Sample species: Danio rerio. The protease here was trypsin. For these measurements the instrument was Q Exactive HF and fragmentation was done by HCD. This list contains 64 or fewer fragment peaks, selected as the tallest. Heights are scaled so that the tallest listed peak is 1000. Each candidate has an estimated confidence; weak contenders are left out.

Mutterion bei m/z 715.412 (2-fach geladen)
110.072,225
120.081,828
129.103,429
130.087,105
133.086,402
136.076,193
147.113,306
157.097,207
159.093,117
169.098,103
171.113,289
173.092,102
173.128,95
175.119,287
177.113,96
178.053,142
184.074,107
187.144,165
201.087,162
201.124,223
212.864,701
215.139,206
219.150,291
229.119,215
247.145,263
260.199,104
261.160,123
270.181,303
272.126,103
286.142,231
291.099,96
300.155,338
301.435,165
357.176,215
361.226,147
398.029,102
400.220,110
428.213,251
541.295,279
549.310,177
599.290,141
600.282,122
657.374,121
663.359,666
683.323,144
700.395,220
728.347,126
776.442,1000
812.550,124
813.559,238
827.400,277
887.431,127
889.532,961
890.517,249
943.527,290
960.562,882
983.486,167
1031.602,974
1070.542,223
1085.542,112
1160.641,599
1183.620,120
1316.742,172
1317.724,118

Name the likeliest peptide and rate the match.
IGVEAALINFNLR [99%]

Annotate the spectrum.
mz,ion
120.081,imm. F
129.103,GV-CO internal
157.097,GV internal
171.113,b2
173.092,EA-CO internal
175.119,y1
201.087,EA internal
201.124,VE-CO internal
229.119,VE internal
270.181,b3
272.126,EAA internal
286.142,GVE internal
300.155,VEA internal
357.176,GVEA internal
541.295,b6
549.310,y4
663.359,y5
776.442,y6
889.532,y7
943.527,y8-NH3
960.562,y8
1031.602,y9
1160.641,y10
1316.742,y12

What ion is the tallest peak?
Ion y6 is the peak at m/z 776.442: the last 6 residues (INFNLR), charge 1+.

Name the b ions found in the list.
b2, b3 and b6.

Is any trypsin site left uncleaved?
Zero missed sites.